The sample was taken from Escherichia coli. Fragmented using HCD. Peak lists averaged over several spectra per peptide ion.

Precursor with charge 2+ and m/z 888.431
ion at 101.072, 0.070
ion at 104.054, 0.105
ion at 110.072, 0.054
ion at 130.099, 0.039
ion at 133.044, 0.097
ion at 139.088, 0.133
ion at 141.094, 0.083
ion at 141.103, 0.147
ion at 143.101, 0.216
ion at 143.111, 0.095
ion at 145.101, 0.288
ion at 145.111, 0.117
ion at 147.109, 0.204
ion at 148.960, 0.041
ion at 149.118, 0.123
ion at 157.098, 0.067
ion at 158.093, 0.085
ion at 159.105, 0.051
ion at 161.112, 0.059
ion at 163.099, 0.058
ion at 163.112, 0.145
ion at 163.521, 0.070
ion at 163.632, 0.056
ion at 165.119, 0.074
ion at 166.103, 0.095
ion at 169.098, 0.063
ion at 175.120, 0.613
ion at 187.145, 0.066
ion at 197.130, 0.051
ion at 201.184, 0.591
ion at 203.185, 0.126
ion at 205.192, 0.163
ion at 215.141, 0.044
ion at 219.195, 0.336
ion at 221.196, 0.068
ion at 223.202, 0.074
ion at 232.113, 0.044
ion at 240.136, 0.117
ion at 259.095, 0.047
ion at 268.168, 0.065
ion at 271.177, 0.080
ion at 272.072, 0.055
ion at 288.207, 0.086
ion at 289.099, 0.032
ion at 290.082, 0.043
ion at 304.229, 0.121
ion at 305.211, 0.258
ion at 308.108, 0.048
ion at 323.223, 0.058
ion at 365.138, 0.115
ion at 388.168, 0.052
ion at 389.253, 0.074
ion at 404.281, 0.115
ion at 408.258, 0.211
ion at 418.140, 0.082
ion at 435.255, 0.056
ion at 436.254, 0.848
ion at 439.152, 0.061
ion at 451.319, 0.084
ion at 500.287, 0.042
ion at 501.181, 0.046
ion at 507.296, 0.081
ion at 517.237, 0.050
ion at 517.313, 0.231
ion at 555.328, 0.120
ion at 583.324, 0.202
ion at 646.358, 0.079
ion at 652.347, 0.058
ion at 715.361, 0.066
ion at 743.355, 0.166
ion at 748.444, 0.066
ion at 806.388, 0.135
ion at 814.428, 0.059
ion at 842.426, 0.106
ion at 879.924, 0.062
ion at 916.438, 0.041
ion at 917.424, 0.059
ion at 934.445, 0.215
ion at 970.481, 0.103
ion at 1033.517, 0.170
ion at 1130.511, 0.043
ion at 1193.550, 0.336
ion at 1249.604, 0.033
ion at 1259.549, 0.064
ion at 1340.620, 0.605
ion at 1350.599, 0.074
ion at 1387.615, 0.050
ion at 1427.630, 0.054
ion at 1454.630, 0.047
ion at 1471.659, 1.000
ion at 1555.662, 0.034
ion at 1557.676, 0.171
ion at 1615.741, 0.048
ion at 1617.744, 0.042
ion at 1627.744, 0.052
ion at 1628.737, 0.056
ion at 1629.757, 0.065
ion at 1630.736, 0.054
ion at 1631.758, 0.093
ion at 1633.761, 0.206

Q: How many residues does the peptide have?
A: Length: 11 residues.

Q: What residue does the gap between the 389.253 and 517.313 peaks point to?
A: Gap 128.060: glutamine (Q), residue mass 128.059.

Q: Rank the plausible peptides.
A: [iTRAQ8plex]-MFC[Carbamidomethyl]VQC[Carbamidomethyl]EQTIR (prob. 0.99)

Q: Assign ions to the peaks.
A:
101.072: imm. Q
104.054: imm. M
133.044: imm. C(cam)
158.093: y1-17
175.120: y1
187.145: int. TI-28
197.130: int. TI-18
215.141: int. TI
271.177: y2-17
272.072: int. C[Carbamidomethyl]E-18
288.207: y2
289.099: int. QC[Carbamidomethyl]
290.082: int. C[Carbamidomethyl]E
305.211: intact tag
308.108: int. FC[Carbamidomethyl]
388.168: int. C[Carbamidomethyl]VQ
389.253: y3
408.258: a1
418.140: int. QC[Carbamidomethyl]E
436.254: b1
500.287: y4-17
517.313: y4
555.328: a2
583.324: b2
646.358: y5
715.361: a3
743.355: b3
806.388: y6
814.428: a4
842.426: b4
879.924: prec-17^2+
916.438: y7-18
917.424: y7-17
934.445: y7
970.481: b5
1033.517: y8
1130.511: b6
1193.550: y9
1259.549: b7
1340.620: y10
1387.615: b8
1471.659: b9-17

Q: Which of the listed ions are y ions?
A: y1, y2, y3, y4, y5, y6, y7, y8, y9 and y10.

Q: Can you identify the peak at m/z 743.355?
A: m/z 743.355: b3, the first 3 residues (MFC), charge 1+.

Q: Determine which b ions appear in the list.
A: b1, b2, b3, b4, b5, b6, b7 and b8.